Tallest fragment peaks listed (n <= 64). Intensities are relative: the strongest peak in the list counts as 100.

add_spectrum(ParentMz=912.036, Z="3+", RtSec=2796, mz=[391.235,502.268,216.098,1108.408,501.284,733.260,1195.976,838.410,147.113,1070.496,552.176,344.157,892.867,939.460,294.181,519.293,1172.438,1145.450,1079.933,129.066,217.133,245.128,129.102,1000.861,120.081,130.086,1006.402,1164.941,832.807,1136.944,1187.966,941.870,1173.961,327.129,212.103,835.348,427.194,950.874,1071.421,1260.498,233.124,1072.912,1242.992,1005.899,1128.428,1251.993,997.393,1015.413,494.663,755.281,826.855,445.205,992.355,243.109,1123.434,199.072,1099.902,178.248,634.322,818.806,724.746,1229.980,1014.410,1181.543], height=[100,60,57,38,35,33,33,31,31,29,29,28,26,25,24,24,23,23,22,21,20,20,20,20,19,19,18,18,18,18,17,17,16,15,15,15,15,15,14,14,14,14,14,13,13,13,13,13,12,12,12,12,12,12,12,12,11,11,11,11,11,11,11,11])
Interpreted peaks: 147.113 y1; 294.181 y2; 391.235 y3; 519.293 y4; 634.322 y5; 838.410 y7; 939.460 y8; 1070.496 y9; 892.867 y15++; 1014.410 y17++; 1079.933 y18++; 1145.450 y19++; 1195.976 y20++; 216.098 b2; 344.157 b3; 445.205 b4; 835.348 b7; 129.102 y1-H2O; 130.086 y1-NH3; 501.284 y4-H2O; 502.268 y4-NH3; 941.870 y16-NH3++; 1005.899 y17-NH3++; 1071.421 y18-NH3++; 1136.944 y19-NH3++; 199.072 b2-NH3; 327.129 b3-NH3; 427.194 b4-H2O; 217.133 int(PF-CO); 243.109 int(NQ); 245.128 int(PF); 120.081 imm(F); 1006.402 y17-NH3++ 13C
Proposed peptides:
  TNQTMMQDDFTNAQMTGFDQPFK with a calcium ion in place of two protons (+37.947 Da) (unlocalised), fairly high, 90%
Measured neutral mass: 2733.086 Da

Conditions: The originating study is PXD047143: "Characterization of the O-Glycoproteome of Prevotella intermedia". The analysed material came from Prevotella intermedia ATCC 25611 = DSM 20706. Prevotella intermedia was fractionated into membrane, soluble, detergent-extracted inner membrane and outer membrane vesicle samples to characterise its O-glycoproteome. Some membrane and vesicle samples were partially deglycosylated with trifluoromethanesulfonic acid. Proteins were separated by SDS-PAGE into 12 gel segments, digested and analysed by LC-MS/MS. Digestion protease: trypsin. These spectra were measured on Orbitrap Fusion Lumos.